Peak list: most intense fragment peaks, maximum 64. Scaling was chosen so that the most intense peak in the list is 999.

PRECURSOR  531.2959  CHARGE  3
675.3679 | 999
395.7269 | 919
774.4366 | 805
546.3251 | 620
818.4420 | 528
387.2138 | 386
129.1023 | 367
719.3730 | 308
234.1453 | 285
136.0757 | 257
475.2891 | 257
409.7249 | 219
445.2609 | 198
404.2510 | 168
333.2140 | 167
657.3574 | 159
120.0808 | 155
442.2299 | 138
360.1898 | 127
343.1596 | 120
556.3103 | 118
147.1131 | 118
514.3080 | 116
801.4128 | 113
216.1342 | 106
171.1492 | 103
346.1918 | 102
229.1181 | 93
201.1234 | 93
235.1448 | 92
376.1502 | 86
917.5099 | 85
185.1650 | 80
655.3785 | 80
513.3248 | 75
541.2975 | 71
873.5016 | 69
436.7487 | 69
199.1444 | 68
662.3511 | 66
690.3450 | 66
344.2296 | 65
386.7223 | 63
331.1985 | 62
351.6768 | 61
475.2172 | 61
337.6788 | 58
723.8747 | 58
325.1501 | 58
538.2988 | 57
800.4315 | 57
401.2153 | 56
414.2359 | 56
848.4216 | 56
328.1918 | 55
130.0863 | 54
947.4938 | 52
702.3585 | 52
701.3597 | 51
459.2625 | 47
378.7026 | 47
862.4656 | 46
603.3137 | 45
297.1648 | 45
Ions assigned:
147.1131,y(1)
234.1453,y(2)
333.2140,y(3)
404.2510,y(4)
475.2891,y(5)
546.3251,y(6)
675.3679,y(7)
774.4366,y(8)
873.5016,y(9)
216.1342,b(2)
344.2296,b(3)
556.3103,b(5)
719.3730,b(6)
360.1898,b(6) 2+
818.4420,b(7)
409.7249,b(7) 2+
917.5099,b(8)
459.2625,b(8) 2+
129.1023,y(1)-H2O
130.0863,y(1)-NH3
657.3574,y(7)-H2O
723.8747,y(14)-NH3 2+
538.2988,b(5)-H2O
701.3597,b(6)-H2O
351.6768,b(6)-NH3 2+
800.4315,b(7)-H2O
801.4128,b(7)-NH3
401.2153,b(7)-NH3 2+
171.1492,internal-VV-CO
199.1444,internal-VV
201.1234,internal-VE-CO
229.1181,internal-VE
343.1596,internal-EAAA
376.1502,internal-PDY
475.2172,internal-PDYV
136.0757,imm Y
Assignment: KSKPDYVVEAAAVSK
Confidence: 99%
Other candidates: n/a
Chemical formula: C71H118N18O23; Monoisotopic mass: 1590.8617 Da; Precursor error: +2.6 ppm; Residues whose order the peaks leave open: K1-S2, P4-D5

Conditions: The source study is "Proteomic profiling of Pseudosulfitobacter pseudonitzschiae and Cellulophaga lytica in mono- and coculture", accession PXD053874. The study's record names Cellulophaga lytica and Pseudosulfitobacter pseudonitzschiae. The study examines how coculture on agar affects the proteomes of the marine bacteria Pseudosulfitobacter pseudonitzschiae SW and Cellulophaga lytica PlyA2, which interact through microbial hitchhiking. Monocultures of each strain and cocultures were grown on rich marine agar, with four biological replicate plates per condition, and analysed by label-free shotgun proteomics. The sample: material: cells from agar colonies; medium: RMAR agar (1.2% agar). Protein digestion was performed with trypsin. The spectra come from Orbitrap Exploris 480, and fragmentation was by HCD.